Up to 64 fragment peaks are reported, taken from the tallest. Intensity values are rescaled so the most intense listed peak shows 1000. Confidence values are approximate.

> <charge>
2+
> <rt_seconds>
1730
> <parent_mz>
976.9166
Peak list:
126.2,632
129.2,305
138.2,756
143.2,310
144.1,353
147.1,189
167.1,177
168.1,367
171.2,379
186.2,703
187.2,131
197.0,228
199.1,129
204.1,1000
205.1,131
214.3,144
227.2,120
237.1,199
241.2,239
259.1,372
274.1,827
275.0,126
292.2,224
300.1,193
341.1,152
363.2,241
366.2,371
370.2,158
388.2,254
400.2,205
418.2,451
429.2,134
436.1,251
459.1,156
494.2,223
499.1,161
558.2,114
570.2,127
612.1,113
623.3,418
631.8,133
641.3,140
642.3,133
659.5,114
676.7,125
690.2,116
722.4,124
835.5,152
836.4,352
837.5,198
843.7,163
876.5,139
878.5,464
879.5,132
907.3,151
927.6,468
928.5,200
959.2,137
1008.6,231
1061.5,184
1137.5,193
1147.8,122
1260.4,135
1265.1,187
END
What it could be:
* AVEEEEEETANVEMSEK (99%)
Modifications: none | Error: -0.9 ppm | Matched intensity: 23% | Bonds covered: 13 of 16 | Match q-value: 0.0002 | From protein: Microtubule-associated protein 1A (MAP1A, P78559) | Measured neutral mass: 1951.819 Da
Peak assignments:
m/z 129.2: y1-18
m/z 143.2: a2
m/z 147.1: y1
m/z 171.2: b2
m/z 300.1: b3
m/z 363.2: y3
m/z 429.2: b4
m/z 494.2: y4
m/z 558.2: b5
m/z 623.3: y5
m/z 722.4: y6
m/z 836.4: y7
m/z 837.5: y7 13C
m/z 907.3: y8
m/z 1008.6: y9
m/z 1137.5: y10

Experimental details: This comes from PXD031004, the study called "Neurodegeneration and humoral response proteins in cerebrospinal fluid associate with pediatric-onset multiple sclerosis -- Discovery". Taxonomy: Homo sapiens. Digestion: trypsin. Instrument for these spectra: Orbitrap Fusion. The fragment scans are low resolution (about ±0.5 m/z).